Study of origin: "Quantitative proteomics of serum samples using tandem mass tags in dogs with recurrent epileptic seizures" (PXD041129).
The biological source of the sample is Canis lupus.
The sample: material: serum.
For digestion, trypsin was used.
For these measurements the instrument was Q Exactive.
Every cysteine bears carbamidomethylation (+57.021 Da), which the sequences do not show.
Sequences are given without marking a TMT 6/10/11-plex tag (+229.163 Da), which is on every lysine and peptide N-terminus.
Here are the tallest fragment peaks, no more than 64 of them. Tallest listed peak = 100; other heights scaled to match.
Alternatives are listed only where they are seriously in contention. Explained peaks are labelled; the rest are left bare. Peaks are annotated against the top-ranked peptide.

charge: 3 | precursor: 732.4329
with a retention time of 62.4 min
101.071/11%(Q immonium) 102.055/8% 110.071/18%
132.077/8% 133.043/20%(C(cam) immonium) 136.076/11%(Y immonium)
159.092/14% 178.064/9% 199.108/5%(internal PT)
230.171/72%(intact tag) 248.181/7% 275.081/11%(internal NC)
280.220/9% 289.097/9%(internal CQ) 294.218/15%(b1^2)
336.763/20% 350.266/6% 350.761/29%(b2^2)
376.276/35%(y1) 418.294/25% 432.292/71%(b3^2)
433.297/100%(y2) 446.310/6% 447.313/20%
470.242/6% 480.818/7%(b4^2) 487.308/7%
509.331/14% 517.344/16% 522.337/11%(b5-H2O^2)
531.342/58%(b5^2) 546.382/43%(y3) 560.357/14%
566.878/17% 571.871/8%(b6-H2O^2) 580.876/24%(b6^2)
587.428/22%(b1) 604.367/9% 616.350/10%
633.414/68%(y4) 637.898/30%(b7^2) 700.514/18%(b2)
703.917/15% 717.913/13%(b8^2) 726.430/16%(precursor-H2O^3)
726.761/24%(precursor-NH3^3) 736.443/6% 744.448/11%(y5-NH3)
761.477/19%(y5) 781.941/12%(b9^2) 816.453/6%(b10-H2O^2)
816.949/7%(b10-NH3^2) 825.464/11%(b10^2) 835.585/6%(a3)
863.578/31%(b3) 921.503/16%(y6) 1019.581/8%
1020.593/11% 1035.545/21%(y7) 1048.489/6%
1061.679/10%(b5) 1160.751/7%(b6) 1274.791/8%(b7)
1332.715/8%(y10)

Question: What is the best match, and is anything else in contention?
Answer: KIYPTVNCQSLGK [99%]

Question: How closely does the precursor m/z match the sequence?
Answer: From the calculated m/z, 732.4324, an error of +0.7 ppm follows.

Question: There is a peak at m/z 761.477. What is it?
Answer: m/z 761.477 is identified as y5, representing the last 5 residues (QSLGK), charge 1+.

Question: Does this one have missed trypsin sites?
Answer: Missed sites: 1, after K1.

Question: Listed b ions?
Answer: b1, b2, b3, b4, b5, b6, b7, b8, b9 and b10.